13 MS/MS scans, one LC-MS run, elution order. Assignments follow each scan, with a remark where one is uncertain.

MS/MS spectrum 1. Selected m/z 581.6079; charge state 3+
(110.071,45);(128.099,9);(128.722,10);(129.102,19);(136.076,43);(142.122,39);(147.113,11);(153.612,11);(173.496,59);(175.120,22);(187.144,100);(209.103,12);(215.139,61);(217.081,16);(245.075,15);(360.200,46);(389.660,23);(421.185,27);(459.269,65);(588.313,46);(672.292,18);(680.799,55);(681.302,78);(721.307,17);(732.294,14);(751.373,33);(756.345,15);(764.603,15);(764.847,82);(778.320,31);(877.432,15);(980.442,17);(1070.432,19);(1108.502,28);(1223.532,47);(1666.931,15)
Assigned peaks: 175.120 y1 +R, 360.200 y3 +GQ, 459.269 y4 +V, 588.313 y5 +E, 751.373 y6 +Y, 980.442 y8 +ND, 1108.502 y9 +Q, 1223.532 y10 +D, 680.799 y11++ +H, 764.847 y13++ +PA, 215.139 b2 +IT, 672.292 y11-NH3++, 187.144 a2, 209.103 internal AH, 421.185 internal PAHD, 110.071 imm(H), 136.076 imm(Y), 681.302 y11++ M+1
Leading candidate: ITPAHDQNDYEVGQR (firm)
PTMs: none
Explained intensity: 70%
Source protein: Valine--tRNA ligase (VARS1, P26640)
Location: 592-606

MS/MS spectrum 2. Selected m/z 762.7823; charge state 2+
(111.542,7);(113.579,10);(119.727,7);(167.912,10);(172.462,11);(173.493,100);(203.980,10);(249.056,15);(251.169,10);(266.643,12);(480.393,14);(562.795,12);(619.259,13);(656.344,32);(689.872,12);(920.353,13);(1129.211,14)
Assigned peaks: 920.353 y8, 249.056 b2 +SC[Carboxymethyl]
Leading candidate: SC[Carboxymethyl]NLEDC[Carboxymethyl]PDNNGK (tentative)

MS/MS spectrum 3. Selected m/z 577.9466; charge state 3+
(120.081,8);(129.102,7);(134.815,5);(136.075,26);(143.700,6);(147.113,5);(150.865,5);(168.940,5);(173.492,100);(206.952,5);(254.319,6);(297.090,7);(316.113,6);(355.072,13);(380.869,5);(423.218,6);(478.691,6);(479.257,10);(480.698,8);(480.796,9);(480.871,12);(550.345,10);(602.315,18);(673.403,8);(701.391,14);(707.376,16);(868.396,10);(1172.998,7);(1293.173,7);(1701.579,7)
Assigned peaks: 147.113 y1 +K, 423.218 y3 +FE, 707.376 y6 +GQV, 868.396 y7 +C[Carboxymethyl], 602.315 b6, 701.391 b7 +V, 129.102 y1-H2O, 120.081 imm(F), 136.075 imm(Y)
Leading candidate: KSSGEIVYC[Carboxymethyl]GQVFEK (good)
PTMs: carboxymethylation on C9
Explained intensity: 31%
Source protein: Large ribosomal subunit protein eL20 (RPL18A, Q02543)
Location: 56-70

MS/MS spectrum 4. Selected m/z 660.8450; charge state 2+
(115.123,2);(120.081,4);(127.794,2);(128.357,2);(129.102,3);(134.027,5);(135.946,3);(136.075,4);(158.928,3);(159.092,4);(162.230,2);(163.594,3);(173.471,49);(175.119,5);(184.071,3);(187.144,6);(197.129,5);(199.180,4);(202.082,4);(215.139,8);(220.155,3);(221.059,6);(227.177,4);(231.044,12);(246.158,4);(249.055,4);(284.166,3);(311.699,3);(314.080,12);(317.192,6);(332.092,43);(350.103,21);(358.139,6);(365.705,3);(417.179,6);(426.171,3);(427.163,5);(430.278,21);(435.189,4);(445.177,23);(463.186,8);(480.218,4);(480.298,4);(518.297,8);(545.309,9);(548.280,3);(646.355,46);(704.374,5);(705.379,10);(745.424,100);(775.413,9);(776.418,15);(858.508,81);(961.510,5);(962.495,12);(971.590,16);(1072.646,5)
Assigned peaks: 175.119 y1 +R, 246.158 y2 +A, 317.192 y3 +A, 430.278 y4 +L, 545.309 y5 +D, 646.355 y6 +T, 745.424 y7 +V, 858.508 y8 +I, 971.590 y9 +L, 1072.646 y10 +T, 249.055 b2 +C[Carboxymethyl]S, 350.103 b3 +T, 463.186 b4 +L, 231.044 b2-H2O, 332.092 b3-H2O, 445.177 b4-H2O, 134.027 a1, 221.059 a2, 187.144 internal TL-CO, 197.129 internal TL-H2O, 199.180 internal LI-CO, 215.139 internal TL, 227.177 internal LI
Leading candidate: C[Carboxymethyl]STLIVTDLAAR (firm)
PTMs: carboxymethylation on C1
Explained intensity: 68%
Source protein: ATP-dependent RNA helicase DDX54 (DDX54, Q8TDD1)
Location: 389-400
Probable co-eluting peptide: NDQWAWETLR, charge 2, m/z 659.81; its peaks: 358.139 b3, 518.297 y4, 704.374 y5, 775.413 y6

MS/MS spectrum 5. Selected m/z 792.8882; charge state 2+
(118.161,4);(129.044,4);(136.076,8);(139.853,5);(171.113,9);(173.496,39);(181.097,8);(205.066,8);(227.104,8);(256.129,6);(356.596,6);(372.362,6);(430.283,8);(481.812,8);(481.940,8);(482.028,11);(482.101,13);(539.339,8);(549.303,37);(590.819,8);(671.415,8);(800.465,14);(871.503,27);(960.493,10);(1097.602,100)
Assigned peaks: 430.283 y4, 671.415 y6 +LQ, 800.465 y7 +E, 871.503 y8 +A, 1097.602 y10 +PE, 549.303 y10++, 590.819 y11-H2O++, 205.066 a2, 227.104 internal PE, 256.129 internal GPT
Leading candidate: C[Carboxymethyl]AGPTPEAELQALAR (good)
PTMs: carboxymethylation on C1
Explained intensity: 60%
Source protein: Ribosome biogenesis regulatory protein homolog (RRS1, Q15050)
Location: 52-66

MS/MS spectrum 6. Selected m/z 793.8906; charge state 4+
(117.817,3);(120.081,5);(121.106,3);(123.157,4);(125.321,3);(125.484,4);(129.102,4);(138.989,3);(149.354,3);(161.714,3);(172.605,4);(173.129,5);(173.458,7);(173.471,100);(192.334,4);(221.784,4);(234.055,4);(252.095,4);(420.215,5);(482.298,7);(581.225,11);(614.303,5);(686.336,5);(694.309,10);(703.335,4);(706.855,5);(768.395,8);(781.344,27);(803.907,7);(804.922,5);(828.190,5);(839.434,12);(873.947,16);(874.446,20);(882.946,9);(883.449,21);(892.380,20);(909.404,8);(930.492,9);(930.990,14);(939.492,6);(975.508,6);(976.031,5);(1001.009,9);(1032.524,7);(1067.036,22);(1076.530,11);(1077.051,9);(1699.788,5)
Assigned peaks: 420.215 y4, 581.225 y5 +C[Carboxymethyl], 694.309 y6 +L, 781.344 y7 +S, 909.404 y8 +Q, 768.395 b13++, 803.907 b14++ +A, 839.434 b15++ +A, 882.946 b16++ +S, 939.492 b17++ +L, 1032.524 b19++ +AD, 129.102 y1-H2O, 892.380 y8-NH3, 873.947 b16-H2O++, 874.446 b16-NH3++, 930.492 b17-H2O++, 930.990 b17-NH3++, 1067.036 b20-H2O++, 120.081 imm(F)
Leading candidate: AVTVNLFHM[Oxidation]QHLQAASLADSLQSLC[Carboxymethyl]DSAK (good)
PTMs: oxidation on M9 and carboxymethylation on C25
Explained intensity: 46%
Source protein: Rho GTPase-activating protein 29 (ARHGAP29, Q52LW3)
Location: 427-455

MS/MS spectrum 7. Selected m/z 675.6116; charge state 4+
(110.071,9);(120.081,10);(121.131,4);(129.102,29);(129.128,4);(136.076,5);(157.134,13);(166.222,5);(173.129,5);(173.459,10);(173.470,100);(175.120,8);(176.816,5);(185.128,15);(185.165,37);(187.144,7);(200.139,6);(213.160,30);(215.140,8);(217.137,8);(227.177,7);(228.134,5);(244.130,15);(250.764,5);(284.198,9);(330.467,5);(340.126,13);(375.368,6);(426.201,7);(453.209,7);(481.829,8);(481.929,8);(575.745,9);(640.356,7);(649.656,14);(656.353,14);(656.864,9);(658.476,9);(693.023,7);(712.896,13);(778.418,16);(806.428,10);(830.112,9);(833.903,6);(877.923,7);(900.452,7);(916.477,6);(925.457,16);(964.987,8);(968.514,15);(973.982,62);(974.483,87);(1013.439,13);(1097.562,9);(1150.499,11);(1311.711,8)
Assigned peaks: 175.120 y1 +R, 1013.439 y8, 1150.499 y9 +H, 925.457 y15++, 973.982 y16++ +P, 649.656 y16+++, 213.160 b2 +VL, 284.198 b3 +A, 185.165 a2, 110.071 imm(H), 120.081 imm(F), 974.483 y16++ M+1
Leading candidate: VLALLDKPPFLTQLHSC[Carboxymethyl]FQTVDR (good)
PTMs: carboxymethylation on C17
Explained intensity: 39%
Source protein: Protein kinase C alpha type (PRKCA, P17252)
Location: 390-412

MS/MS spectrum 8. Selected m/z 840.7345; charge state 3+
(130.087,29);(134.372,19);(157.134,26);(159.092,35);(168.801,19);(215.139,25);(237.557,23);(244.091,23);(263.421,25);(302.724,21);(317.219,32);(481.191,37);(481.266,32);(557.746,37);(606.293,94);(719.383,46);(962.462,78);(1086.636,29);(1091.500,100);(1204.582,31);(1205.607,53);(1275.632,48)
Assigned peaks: 317.219 y3 +GLK, 606.293 y5 +C[Carboxymethyl]Q, 719.383 y6 +I, 962.462 y8 +DQ, 1091.500 y9 +E, 1204.582 y10 +I, 1275.632 y11 +A, 130.087 y1-NH3, 215.139 internal TL, 244.091 internal DQ, 159.092 imm(W)
Leading candidate: WNTDNTLGTEIAIEDQIC[Carboxymethyl]QGLK (good)
PTMs: carboxymethylation on C18
Explained intensity: 63%
Source protein: Non-selective voltage-gated ion channel VDAC2 (VDAC2, P45880)
Location: 86-107

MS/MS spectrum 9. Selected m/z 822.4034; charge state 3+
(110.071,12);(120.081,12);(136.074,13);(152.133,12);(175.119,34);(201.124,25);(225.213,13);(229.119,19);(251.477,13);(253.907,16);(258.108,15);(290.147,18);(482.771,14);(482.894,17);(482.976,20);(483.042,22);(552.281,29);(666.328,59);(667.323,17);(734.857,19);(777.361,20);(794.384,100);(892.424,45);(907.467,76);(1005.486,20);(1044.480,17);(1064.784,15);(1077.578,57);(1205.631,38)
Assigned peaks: 175.119 y1 +R, 290.147 y2 +D, 552.281 y4 +YV, 666.328 y5 +N, 794.384 y6 +Q, 907.467 y7 +L, 1077.578 y9 +GL, 1205.631 y11 +GA, 777.361 y6-NH3, 201.124 internal TV, 229.119 internal VE, 136.074 imm(Y)
Leading candidate: SC[Carboxymethyl]TVLNVEGDALGAGLLQNYVDR (good)
PTMs: carboxymethylation on C2
Explained intensity: 62%
Source protein: Neutral amino acid transporter B(0) (SLC1A5, Q15758)
Location: 466-488

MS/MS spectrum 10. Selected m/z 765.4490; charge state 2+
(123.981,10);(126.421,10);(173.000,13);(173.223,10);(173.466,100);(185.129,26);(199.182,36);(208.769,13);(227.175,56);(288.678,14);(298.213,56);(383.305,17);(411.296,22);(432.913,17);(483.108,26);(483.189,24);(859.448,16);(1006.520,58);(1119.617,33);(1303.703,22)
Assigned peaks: 859.448 y7, 1006.520 y8 +F, 227.175 b2 +LL, 298.213 b3 +A, 411.296 b4 +L, 199.182 a2, 185.129 internal LA
Leading candidate: LLALLFEVLQQDK (good)
PTMs: none
Explained intensity: 47%
Source protein: Transportin-3 (TNPO3, Q9Y5L0)
Location: 224-236

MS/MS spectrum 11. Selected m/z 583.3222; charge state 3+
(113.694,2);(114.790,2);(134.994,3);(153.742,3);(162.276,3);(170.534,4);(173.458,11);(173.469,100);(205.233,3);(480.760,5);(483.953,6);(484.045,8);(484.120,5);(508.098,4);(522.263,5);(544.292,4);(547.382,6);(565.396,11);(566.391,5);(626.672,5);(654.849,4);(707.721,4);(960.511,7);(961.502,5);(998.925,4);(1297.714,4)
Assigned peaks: 522.263 y4, 960.511 y8, 480.760 y8++
Leading candidate: EFITALIPEVILC[Carboxymethyl]TK (tentative)

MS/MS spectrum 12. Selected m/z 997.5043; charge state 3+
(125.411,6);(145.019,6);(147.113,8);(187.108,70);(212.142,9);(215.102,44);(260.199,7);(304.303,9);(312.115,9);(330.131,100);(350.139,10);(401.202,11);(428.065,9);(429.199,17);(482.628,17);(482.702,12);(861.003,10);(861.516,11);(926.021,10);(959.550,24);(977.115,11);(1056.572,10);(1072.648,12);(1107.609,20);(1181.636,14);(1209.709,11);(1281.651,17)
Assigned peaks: 147.113 y1 +K, 260.199 y2 +I, 959.550 y9, 1072.648 y10 +L, 1209.709 y11 +H, 861.003 y16++, 1056.572 y19++ +DFE, 1281.651 y23++, 215.102 b2 +DV, 330.131 b3 +D, 429.199 b4 +V, 312.115 b3-H2O, 187.108 a2, 401.202 a4
Leading candidate: DVDVSDFTDFEGLDLLHLGSNQITVIK (good)
PTMs: none
Explained intensity: 71%
Source protein: SLIT and NTRK-like protein 4 (SLITRK4, Q8IW52)
Location: 391-417

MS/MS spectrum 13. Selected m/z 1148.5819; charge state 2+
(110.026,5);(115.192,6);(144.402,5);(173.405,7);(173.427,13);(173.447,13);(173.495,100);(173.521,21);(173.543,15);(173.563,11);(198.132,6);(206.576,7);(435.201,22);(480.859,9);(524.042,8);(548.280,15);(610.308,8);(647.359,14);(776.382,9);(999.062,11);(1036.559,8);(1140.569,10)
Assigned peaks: 1036.559 y9, 435.201 b4, 548.280 b5 +I, 647.359 b6 +V, 776.382 b7 +E
Leading candidate: [Gln->pyro-Glu]-QSVHIVENEIQASIDQIFSR (good)
PTMs: cyclisation to pyroglutamate on the N-terminus
Explained intensity: 21%
Source protein: Golgi SNAP receptor complex member 2 (GOSR2, O14653)
Location: 28-47

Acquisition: The biological source of the sample is Homo sapiens. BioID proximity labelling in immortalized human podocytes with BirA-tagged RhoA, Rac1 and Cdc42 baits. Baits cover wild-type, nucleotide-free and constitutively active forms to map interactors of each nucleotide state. For digestion, trypsin was used. MS/MS acquired on Orbitrap Fusion.